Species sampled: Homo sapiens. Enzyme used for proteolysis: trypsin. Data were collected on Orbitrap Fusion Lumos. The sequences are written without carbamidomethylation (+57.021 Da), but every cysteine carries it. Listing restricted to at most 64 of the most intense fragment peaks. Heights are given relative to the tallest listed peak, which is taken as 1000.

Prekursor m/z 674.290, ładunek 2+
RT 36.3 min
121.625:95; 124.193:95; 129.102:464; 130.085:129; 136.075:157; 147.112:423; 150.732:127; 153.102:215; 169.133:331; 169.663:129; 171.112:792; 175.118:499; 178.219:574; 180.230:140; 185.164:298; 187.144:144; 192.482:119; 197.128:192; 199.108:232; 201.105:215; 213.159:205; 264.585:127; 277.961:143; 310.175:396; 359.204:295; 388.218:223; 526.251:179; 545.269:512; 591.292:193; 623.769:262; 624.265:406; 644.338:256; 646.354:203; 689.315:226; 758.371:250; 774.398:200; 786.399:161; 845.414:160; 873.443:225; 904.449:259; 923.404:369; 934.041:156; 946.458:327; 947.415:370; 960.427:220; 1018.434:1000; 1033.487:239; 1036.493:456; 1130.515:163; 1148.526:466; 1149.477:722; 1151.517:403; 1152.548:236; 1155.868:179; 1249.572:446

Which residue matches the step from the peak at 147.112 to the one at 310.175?
The spacing of 163.063 matches tyrosine (Y), whose residue mass is 163.063.

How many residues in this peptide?
11 residues in total.

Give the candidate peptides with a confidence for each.
1) TPMAEEYSEYK (almost certain)

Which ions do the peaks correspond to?
y8 at 1018.434, a2 at 171.112, y9 at 1149.477, y1-H2O at 129.102, y1 at 147.112, y2 at 310.175, y10++ at 623.769, b2 at 199.108, y5 at 689.315, y4 at 526.251, immonium Y at 136.075, y1-NH3 at 130.085

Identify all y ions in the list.
y1, y2, y4, y5, y8, y9 and y10.

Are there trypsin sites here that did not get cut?
No.